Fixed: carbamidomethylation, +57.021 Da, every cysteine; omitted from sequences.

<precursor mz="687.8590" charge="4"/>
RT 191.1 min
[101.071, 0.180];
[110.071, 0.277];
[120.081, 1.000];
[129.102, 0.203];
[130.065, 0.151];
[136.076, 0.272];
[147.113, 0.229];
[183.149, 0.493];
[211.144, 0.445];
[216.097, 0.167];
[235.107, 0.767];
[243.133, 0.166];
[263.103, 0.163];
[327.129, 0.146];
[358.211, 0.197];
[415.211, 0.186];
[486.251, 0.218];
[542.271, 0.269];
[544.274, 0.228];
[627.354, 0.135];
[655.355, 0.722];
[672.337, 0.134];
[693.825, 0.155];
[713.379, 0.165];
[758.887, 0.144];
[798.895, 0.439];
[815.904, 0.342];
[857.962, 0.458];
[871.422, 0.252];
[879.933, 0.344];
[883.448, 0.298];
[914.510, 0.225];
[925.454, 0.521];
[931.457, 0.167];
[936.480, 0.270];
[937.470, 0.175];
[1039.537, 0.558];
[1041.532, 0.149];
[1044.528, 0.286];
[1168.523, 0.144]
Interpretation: AIYHGIPMVGIPLFADQPDNIAHMK [0.99]
Chemical formula: C126H194N32O33S2
Calculated monoisotopic mass: 2747.3927 Da
Backbone bonds with an ion: 11 of 24
Protein's organism: Homo sapiens
Annotation: 120.081: imm(F) | 655.355: b6 | 1039.537: b10 | 925.454: y8 | 183.149: int IP-CO | 211.144: int IP | 798.895: y14 2+ | 883.448: b8 | 110.071: imm(H) | 136.076: imm(Y) | 542.271: b5 | 147.113: y1 | 544.274: int PLFAD | 486.251: y4 | 129.102: y1-H2O | 358.211: int PLF | 415.211: y3 | 101.071: imm(Q) | 713.379: y6 | 693.825: y12 2+ | 327.129: int PDN | 672.337: int PLFADQ

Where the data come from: Organism: Homo sapiens. Sample conditions: method: Q Exactive, LC-MS/MS. MS2 fragmentation method: HCD.